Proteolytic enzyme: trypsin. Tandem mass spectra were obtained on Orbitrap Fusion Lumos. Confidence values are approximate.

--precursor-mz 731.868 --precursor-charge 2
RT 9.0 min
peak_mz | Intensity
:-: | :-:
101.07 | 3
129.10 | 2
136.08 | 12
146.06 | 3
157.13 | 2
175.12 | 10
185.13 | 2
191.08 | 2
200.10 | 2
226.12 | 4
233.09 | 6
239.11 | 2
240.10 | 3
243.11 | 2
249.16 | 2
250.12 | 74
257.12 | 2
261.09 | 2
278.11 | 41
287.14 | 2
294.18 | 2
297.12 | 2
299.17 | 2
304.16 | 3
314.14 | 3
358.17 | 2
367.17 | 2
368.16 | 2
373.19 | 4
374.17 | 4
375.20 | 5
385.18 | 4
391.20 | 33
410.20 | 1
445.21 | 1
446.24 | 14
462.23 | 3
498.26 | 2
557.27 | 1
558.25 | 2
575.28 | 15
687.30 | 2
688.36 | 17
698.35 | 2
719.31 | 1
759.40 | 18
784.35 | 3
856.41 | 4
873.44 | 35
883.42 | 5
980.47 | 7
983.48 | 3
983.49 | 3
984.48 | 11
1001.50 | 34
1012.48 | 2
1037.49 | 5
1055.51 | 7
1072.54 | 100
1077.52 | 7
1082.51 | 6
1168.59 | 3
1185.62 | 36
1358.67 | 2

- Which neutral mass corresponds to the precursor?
  Result 1461.721 Da; calc: (m/z − 1.00728) × 2.

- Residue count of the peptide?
  13 residues long.

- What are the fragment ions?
  101.07: imm Q
136.08: imm Y
157.13: int(IA-28)
175.12: y1
185.13: int(IA)
200.10: int(AQ)
243.11: int(QN)
250.12: a2
261.09: b2-17
278.11: b2
287.14: y2-17
299.17: int(NAI)
304.16: y2
358.17: y3-17
373.19: b3-18
374.17: b3-17
375.20: y3
385.18: int(AQNA)
391.20: b3
445.21: b4-17
446.24: y4
462.23: b4
557.27: y5-18
558.25: y5-17
575.28: y5
688.36: y6
759.40: y7
856.41: y8-17
873.44: y8
983.49: y9-18
984.48: y9-17
1001.50: y9
1055.51: y10-17
1072.54: y10
1168.59: y11-17
1185.62: y11

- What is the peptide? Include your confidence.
  * NYIAQNAIEAAER (confident)

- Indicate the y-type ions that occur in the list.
  y1, y2, y3, y4, y5, y6, y7, y8, y9, y10 and y11.